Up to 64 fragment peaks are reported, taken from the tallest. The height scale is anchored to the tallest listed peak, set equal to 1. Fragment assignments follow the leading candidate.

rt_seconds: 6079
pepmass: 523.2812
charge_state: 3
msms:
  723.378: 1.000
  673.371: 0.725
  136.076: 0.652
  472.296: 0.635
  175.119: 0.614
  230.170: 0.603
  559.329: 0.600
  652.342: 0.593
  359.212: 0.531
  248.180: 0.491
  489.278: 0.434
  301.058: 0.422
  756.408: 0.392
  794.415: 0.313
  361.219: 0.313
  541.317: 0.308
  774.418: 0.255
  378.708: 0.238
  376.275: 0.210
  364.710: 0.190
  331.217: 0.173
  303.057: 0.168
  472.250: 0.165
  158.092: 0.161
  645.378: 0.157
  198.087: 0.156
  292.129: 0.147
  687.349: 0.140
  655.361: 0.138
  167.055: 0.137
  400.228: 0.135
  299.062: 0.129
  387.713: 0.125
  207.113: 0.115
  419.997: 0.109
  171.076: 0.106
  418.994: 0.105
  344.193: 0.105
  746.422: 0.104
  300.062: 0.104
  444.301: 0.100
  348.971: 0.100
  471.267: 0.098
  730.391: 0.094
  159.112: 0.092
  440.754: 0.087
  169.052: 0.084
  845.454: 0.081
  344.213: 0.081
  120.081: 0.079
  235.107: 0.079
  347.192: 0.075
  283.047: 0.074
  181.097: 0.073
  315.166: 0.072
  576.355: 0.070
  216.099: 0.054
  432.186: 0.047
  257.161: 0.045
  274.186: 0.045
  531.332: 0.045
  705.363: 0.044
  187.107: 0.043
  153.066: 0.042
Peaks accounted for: y(1) +R at 175.119, y(2) +V at 274.186, y(3) +S at 361.219, y(4) +Q at 489.278, y(5) +Y at 652.342, y(6) +A at 723.378, y(7) +A at 794.415, b(1) +[+229.1629]-E at 359.212, b(2) +L at 472.296, b(3) +S at 559.329, b(4) +N at 673.371, b(5) +T at 774.418, b(6) +A at 845.454, y(1)-NH3 at 158.092, y(2)-NH3 at 257.161, y(3)-NH3 at 344.193, y(4)-H2O at 471.267, y(4)-NH3 at 472.250, y(6)-H2O at 705.363, b(3)-H2O at 541.317, b(4)-H2O at 655.361, b(5)-H2O at 756.408, a(1) at 331.217, a(2) at 444.301, a(3) at 531.332, a(4) at 645.378, a(5) at 746.422, int SV-CO at 159.112, int SV at 187.107, int NT-H2O at 198.087, int AY-CO at 207.113, int NT at 216.099, int AY at 235.107, int YQ at 292.129, int LSN at 315.166, Imm-Y at 136.076, tag ion at 230.170
Candidates:
- [+229.1629]-ELSNTAAYQSVR (0.99)
Mods: a TMT 6/10/11-plex tag on the N-terminus; Chemical formula: C64[13C]4H111N18[15N]O23; Monoisotopic mass: 1566.8205 Da; Precursor mass error: +0.8 ppm; Intensity explained: 73%; Taxon: Homo sapiens; Residues the ladder does not order: none

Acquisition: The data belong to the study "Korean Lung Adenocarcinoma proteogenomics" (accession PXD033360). The sample originates from Homo sapiens. Recorded for this sample: material: lung tissue; clinical group: never-smoker lung adenocarcinoma without EGFR or ALK alteration; extract: tryptic peptides, high-pH reversed-phase fraction, global proteome; fraction: 6. Peptides were produced with trypsin as the protease. Instrument and fragmentation method: Q Exactive, HCD.